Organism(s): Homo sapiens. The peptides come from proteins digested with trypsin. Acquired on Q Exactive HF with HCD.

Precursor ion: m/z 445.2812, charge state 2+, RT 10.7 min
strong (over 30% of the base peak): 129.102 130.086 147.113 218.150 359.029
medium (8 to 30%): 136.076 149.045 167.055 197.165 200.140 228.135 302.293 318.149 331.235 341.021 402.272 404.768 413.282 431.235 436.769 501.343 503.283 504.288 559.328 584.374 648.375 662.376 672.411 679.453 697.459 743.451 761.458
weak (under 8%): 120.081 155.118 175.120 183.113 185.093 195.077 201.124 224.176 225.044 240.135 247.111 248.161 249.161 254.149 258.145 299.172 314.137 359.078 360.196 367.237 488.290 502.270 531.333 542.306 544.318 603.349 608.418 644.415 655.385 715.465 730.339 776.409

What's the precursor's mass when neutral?
The neutral mass is 888.548 Da, from (m/z − 1.00728) × 2.

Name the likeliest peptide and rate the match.
- KLM(+15.99)VALAK (99%)

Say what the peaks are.
147.11 (y1), 218.15 (y2), 331.24 (y3), 402.27 (y4), 501.34 (y5), 648.38 (y6), 761.46 (y7), 488.29 (b4), 559.33 (b5), 672.41 (b6), 743.45 (b7), 129.10 (y1-H2O), 130.09 (y1-NH3), 200.14 (y2-H2O), 201.12 (y2-NH3), 584.37 (y6-CH4SO), 697.46 (y7-CH4SO), 224.18 (b2-H2O), 542.31 (b5-NH3), 608.42 (b6-CH4SO), 655.39 (b6-NH3), 679.45 (b7-CH4SO), 531.33 (a5), 644.42 (a6), 413.28 (p-CH4SO++), 436.77 (p-NH3++), 318.15 (int(M(+15.99)VA)), 360.20 (int(LM(+15.99)V)), 431.24 (int(LM(+15.99)VA))

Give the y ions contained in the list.
y1, y2, y3, y4, y5, y6 and y7.

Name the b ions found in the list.
b4, b5, b6 and b7.